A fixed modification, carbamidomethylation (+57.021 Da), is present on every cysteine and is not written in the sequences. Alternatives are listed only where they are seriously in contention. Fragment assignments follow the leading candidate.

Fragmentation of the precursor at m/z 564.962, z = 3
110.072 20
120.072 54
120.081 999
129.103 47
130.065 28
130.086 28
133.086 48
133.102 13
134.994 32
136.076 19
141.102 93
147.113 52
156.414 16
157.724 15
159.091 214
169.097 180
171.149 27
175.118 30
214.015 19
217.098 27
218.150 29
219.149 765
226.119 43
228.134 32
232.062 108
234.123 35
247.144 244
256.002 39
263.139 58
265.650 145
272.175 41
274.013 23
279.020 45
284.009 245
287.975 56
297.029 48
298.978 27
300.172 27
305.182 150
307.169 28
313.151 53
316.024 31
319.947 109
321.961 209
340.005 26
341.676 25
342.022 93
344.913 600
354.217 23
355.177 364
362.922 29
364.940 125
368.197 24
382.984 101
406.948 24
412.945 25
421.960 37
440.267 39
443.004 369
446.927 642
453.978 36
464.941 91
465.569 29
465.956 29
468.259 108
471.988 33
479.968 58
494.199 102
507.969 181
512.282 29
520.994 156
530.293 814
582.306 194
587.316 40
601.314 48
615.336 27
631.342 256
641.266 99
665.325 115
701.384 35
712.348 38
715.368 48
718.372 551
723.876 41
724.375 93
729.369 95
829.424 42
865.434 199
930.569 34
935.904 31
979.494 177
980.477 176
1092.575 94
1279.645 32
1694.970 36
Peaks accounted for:
- y1 +K, 147.113
- y2 +A, 218.150
- y3 +S, 305.182
- y5 +PQ, 530.293
- y5^2+, 265.650
- y6 +T, 631.342
- y7 +S, 718.372
- y8 +F, 865.434
- y9 +N, 979.494
- y10 +L, 1092.575
- y13^2+ +PAW, 723.876
- b2 +FV, 247.144
- b5 +PAW, 601.314
- y1-H2O, 129.103
- y1-NH3, 130.086
- y5-H2O, 512.282
- y6-H2O^2+, 307.169
- a2, 219.149
- PA-CO internal, 141.102
- PA internal, 169.097
- PQ internal, 226.119
- LN internal, 228.134
- WL-CO internal, 272.175
- WL internal, 300.172
- PQS internal, 313.151
- PAW internal, 355.177
- PAWL internal, 468.259
- PAWLN internal, 582.306
- PAWLNF internal, 729.369
- immonium F, 120.081
- immonium W, 159.091
Possible peptides:
#1 FVPAWLNFSTPQSAK: confident
Formula: C81H117N19O21; Calculated mass: 1691.8671 Da; Intensity explained: 55%; Cleavages seen: 10 of 14; Precursor neutral mass: 1691.864 Da; Order not shown by the fragments: F1-V2, P3-W5, P11-Q12

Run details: Derived from Homo sapiens. Fragmentation: HCD.